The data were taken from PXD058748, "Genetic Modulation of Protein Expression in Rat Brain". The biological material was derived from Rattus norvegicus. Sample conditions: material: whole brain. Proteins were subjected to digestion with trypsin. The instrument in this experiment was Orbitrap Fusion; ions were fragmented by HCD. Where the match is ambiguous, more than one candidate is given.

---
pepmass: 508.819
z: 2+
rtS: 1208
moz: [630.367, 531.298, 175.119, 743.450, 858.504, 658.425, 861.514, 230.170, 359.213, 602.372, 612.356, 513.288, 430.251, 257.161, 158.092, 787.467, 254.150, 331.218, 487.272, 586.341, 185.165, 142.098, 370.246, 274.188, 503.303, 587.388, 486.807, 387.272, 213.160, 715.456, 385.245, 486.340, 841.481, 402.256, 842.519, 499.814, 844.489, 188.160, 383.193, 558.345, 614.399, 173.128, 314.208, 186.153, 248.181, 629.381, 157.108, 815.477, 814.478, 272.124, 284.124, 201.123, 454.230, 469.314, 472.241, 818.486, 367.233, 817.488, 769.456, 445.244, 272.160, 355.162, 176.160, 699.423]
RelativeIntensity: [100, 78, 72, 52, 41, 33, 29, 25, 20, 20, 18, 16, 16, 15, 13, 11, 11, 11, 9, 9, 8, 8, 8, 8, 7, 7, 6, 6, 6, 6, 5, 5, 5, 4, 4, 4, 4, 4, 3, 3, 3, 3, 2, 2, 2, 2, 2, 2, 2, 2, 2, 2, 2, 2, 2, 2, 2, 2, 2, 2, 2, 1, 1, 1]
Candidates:
1. (+229.16)-EATVLVR (0.99)
Chemical formula: C42[13C]4H82N11[15N]O13
Calculated monoisotopic mass: 1015.6229 Da
Intensity explained: 78%
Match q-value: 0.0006
Protein: Contactin-2 (Cntn2, P22063)
Position in protein: 601-607
Taxon: Rattus norvegicus
Measured neutral mass: 1015.623 Da
Assignments: 157.11 y1-H2O+; 158.09 y1-NH3+; 173.13 int TV-CO; 175.12 y1+; 185.17 int VL-CO; 201.12 int TV; 213.16 int VL; 230.17 cleaved tag; 254.15 int ATV-H2O; 257.16 y2-NH3+; 272.16 int ATV; 274.19 y2+; 314.21 int TVL; 331.22 a1+; 359.21 b1+; 370.25 y3-NH3+; 385.25 int ATVL; 387.27 y3+; 402.26 a2+; 430.25 b2+; 469.31 y4-NH3+; 486.34 y4+; 499.81 precursor-H2O++; 503.30 a3+; 513.29 b3-H2O+; 531.30 b3+; 587.39 y5+; 602.37 a4+; 612.36 b4-H2O+; 630.37 b4+; 658.43 y6+; 715.46 a5+; 743.45 b5+; 842.52 b6+